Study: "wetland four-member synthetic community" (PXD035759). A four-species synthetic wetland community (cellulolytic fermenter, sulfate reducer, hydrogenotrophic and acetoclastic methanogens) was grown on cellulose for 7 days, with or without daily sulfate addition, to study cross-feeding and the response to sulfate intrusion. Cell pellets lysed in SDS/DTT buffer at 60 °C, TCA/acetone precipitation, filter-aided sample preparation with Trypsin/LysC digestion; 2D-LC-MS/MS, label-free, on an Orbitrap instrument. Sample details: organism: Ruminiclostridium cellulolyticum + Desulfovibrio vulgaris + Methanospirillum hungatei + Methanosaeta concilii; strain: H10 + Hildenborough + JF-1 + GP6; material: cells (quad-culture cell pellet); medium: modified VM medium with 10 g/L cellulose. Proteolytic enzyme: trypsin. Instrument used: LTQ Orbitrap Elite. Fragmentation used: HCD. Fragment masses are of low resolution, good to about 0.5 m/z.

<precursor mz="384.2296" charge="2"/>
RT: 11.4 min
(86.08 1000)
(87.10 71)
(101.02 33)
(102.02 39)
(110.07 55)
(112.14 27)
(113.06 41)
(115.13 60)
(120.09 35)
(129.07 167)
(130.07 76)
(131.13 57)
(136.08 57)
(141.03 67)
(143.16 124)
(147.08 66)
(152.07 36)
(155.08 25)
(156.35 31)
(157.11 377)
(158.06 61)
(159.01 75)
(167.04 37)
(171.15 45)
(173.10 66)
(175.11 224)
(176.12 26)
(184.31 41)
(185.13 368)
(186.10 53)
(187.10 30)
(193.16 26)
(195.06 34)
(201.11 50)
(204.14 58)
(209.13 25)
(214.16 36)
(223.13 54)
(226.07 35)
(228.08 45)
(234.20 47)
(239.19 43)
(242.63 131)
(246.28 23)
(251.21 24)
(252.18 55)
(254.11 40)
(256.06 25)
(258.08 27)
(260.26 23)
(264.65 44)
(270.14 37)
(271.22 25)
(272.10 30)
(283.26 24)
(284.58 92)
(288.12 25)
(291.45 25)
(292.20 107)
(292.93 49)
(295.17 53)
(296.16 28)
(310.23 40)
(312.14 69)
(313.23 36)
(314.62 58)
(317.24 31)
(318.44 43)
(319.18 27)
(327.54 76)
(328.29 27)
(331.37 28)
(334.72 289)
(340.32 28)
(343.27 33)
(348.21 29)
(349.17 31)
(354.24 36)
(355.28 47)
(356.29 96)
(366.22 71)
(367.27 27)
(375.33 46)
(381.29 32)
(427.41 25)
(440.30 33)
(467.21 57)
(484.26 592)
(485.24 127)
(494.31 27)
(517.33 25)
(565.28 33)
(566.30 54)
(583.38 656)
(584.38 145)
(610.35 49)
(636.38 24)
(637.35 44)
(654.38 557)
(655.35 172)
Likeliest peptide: IAVTAHR (confidence 98%)
Calculated monoisotopic mass: 766.4450 Da; Precursor mass error: -0.4 ppm; Matched intensity: 42%; Protein's organism: Ruminiclostridium cellulolyticum; Neutral mass: 766.445 Da; Cleavage: one end was not made by the enzyme
Interpreted peaks: 110.07 [imm. H], 157.11 [a2 or y1-H2O], 175.11 [y1], 185.13 [b2], 242.63 [y4++], 292.20 [y5++], 312.14 [y2], 484.26 [y4], 485.24 [y4 iso1], 583.38 [y5], 584.38 [y5 iso1], 636.38 [y6-H2O], 654.38 [y6], 655.35 [y6 iso1]